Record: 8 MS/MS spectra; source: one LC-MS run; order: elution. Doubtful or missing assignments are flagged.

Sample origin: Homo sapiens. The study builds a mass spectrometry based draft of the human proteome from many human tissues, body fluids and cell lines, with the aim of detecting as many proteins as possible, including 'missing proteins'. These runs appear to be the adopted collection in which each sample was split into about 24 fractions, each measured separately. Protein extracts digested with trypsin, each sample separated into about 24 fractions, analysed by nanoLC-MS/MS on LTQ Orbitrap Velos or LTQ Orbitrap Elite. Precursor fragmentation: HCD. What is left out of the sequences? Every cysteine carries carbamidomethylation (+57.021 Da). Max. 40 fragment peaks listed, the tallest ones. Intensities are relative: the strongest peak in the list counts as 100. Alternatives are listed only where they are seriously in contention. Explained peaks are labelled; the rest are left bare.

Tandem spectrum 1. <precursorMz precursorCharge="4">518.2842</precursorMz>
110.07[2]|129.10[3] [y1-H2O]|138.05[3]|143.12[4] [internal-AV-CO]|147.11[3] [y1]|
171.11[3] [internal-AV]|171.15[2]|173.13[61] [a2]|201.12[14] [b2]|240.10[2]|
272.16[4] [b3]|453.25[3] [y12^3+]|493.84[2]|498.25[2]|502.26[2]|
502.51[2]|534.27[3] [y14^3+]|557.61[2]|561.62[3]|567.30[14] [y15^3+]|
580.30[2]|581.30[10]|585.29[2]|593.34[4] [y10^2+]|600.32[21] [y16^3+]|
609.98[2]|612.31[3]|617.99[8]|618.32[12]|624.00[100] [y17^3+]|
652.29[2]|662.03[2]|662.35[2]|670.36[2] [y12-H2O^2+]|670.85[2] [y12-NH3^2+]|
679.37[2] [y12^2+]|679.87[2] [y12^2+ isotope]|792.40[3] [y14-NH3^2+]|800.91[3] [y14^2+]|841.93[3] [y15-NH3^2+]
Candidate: SIAVVQDGDGRREVRSPTK
Assignment confidence: 90%
Modified residues: none | Calculated monoisotopic mass: 2069.0978 Da | Source protein: Band 4.1-like protein 2 (EPB41L2, O43491) | Position in protein: 583-601 | Order not fixed by the main ion series: S1-I2, Q6-D7, G8-D9, G10-T18

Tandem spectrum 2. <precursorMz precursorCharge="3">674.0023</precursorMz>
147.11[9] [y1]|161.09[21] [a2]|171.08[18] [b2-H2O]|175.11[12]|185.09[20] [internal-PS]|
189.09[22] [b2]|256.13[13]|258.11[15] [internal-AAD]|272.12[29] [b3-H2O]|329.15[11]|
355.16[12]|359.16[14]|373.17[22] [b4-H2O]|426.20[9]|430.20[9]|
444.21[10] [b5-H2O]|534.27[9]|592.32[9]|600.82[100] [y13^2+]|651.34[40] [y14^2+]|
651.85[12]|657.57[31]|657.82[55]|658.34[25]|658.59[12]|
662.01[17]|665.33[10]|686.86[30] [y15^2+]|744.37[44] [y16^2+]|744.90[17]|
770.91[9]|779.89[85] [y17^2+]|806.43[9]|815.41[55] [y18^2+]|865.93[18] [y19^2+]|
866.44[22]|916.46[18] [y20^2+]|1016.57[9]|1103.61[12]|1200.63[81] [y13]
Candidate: STTTAADATPSGSLARAGEAGK
Assignment confidence: 90%
Modified residues: none | Calculated monoisotopic mass: 2018.9869 Da | Source protein: Coronin-1B (CORO1B, Q9BR76) | Position in protein: 431-452 | Order not fixed by the main ion series: S1-T2, P10-G21

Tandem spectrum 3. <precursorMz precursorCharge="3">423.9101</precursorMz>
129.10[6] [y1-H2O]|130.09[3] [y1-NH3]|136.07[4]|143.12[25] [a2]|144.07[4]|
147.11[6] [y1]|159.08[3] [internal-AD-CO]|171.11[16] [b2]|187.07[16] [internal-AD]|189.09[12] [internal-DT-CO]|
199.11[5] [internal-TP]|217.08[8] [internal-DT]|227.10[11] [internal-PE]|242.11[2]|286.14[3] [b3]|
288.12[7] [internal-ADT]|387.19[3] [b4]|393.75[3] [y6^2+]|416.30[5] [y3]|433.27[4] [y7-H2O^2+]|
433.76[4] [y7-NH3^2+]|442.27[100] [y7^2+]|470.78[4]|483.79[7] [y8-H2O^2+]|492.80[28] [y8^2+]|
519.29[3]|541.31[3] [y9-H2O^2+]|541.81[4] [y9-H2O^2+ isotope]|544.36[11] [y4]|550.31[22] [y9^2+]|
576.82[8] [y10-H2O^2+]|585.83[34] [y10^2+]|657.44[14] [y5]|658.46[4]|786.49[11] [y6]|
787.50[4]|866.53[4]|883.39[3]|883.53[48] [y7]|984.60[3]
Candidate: VADTPELQRIK
Assignment confidence: 99%
Modified residues: none | Calculated monoisotopic mass: 1268.7089 Da | Source protein: LIM and SH3 domain protein 1 (LASP1, Q14847) | Position in protein: 101-111 | Order not fixed by the main ion series: R9-I10

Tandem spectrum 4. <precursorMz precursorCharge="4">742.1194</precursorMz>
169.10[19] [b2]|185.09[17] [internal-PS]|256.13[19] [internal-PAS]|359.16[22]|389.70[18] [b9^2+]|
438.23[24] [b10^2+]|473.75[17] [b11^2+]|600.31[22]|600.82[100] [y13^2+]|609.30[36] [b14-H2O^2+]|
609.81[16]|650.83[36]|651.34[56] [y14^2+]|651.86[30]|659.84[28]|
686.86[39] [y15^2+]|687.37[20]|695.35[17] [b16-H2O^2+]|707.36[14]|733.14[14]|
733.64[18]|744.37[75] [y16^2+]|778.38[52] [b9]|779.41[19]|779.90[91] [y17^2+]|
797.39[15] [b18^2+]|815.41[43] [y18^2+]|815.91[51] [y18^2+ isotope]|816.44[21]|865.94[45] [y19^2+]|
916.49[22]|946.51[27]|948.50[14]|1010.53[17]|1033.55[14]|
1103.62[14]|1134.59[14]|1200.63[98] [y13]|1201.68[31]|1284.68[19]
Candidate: APGSSHLGAPASTTTAADATPSGSLARAGEAGK
Assignment confidence: 90%
Modified residues: none | Calculated monoisotopic mass: 2964.4537 Da | Source protein: Coronin-1B (CORO1B, Q9BR76) | Position in protein: 420-452 | Order not fixed by the main ion series: A1-P2, G3-A9, S12-T14, P21-K33

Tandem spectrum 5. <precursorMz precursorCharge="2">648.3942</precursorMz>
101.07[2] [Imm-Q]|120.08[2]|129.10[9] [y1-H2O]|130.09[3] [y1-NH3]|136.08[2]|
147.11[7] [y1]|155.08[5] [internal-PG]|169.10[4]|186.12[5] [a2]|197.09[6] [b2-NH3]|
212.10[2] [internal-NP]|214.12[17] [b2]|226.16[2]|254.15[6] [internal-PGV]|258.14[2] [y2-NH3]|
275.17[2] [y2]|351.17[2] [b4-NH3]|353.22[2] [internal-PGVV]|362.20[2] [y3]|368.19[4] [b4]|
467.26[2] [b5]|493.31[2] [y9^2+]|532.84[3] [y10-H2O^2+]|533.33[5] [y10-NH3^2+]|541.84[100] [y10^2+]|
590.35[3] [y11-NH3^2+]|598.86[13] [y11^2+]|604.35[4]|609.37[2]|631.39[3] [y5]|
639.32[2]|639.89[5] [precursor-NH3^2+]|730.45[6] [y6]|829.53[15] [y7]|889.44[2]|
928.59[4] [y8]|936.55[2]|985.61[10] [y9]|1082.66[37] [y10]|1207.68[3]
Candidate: VNPGVVVRISQK
Assignment confidence: 99%
Modified residues: none | Calculated monoisotopic mass: 1294.7721 Da | Source protein: Bactericidal permeability-increasing protein (BPI, P17213) | Position in protein: 32-43 | Order not fixed by the main ion series: R8-I9

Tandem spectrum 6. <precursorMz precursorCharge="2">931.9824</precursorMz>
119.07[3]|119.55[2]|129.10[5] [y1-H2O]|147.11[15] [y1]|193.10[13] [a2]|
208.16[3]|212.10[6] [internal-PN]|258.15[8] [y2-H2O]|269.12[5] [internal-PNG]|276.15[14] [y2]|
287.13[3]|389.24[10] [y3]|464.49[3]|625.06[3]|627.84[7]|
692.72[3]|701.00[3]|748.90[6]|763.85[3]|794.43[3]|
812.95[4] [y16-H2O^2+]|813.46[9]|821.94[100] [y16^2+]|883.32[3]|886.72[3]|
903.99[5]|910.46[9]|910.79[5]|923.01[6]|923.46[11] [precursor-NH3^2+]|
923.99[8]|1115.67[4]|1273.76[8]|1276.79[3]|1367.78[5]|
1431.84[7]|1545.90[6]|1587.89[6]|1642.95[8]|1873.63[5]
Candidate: GYPNGTSAALRETGVIEK
Assignment confidence: 60%

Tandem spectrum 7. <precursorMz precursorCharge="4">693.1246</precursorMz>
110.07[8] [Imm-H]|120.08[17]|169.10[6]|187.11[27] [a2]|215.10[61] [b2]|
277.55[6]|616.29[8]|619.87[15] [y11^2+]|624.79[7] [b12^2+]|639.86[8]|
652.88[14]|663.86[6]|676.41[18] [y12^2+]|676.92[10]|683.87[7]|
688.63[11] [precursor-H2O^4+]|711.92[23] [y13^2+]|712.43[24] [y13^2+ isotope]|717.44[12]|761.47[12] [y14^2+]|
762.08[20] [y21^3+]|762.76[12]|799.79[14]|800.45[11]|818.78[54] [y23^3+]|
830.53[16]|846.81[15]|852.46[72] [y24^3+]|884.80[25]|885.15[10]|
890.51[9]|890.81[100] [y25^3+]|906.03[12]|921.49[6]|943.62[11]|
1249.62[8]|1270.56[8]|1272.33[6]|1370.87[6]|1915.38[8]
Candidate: VDTGISRETSSDVALASHILTALREK
Assignment confidence: 90%
Modified residues: none | Calculated monoisotopic mass: 2768.4668 Da | Source protein: DNA fragmentation factor subunit alpha (DFFA, O00273) | Position in protein: 223-248 | Order not fixed by the main ion series: G4-I5, S6-D12, A16-K26

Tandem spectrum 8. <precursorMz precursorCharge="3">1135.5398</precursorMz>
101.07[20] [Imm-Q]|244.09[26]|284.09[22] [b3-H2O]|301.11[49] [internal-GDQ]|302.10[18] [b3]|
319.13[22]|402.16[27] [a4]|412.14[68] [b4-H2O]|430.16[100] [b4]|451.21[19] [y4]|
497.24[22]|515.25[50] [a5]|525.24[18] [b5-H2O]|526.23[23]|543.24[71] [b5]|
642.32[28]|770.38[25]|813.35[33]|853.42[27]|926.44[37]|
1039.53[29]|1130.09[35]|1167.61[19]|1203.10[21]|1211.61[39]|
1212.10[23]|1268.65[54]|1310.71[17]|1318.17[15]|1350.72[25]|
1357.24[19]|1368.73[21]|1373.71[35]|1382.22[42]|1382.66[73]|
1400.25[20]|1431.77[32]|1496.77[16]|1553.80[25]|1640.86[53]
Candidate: EGDQIVGATIYFDNLQSGEVTQLLNTM(+15.99)GHHT
Assignment confidence: 60%